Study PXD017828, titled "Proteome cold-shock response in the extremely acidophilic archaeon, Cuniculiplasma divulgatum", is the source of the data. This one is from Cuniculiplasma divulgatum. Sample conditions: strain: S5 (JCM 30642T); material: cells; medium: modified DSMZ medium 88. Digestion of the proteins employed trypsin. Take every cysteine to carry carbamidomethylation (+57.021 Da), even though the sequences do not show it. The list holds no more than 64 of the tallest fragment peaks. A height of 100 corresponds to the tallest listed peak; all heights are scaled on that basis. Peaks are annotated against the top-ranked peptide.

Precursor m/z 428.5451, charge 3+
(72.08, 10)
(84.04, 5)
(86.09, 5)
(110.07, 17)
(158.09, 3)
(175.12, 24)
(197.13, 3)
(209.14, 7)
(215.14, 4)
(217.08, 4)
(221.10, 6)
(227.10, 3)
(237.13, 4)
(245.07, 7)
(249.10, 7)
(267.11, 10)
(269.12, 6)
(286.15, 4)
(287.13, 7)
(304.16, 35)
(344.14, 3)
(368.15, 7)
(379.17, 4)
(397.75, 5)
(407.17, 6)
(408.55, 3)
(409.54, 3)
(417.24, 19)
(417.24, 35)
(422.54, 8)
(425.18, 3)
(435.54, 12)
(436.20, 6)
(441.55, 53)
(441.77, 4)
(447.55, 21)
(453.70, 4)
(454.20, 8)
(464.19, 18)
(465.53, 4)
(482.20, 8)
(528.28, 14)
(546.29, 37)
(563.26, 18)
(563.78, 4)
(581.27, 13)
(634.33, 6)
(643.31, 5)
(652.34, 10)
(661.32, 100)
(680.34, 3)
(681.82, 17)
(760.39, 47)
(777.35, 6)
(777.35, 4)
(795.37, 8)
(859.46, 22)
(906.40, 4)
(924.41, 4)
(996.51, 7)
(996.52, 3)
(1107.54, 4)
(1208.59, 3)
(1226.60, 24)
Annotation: 158.09 y1-NH3; 175.12 y1; 217.08 internal DE-CO; 237.13 internal HV; 245.07 internal DE; 249.10 internal EH-H2O; 267.11 internal EH; 286.15 y2-H2O; 287.13 y2-NH3; 304.16 y2; 344.14 internal VDE; 368.15 internal TEH; 407.17 b4-H2O; 409.54 y10^3+; 417.24 y3; 422.54 prec-H2O^3+; 425.18 b4; 528.28 y4-H2O; 546.29 y4; 643.31 y5-H2O; 661.32 y5; 760.39 y6; 859.46 y7; 996.51 y8; 1107.54 y9-H2O; 1208.59 y10-H2O; 1226.60 y10
Top candidate: GTEHVVDEIER
P(correct): 0.99
Calculated mass: 1282.6153 Da
Error: -1.5 ppm
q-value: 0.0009
Precursor neutral mass: 1282.613 Da
Peptide ends: one end was not made by the enzyme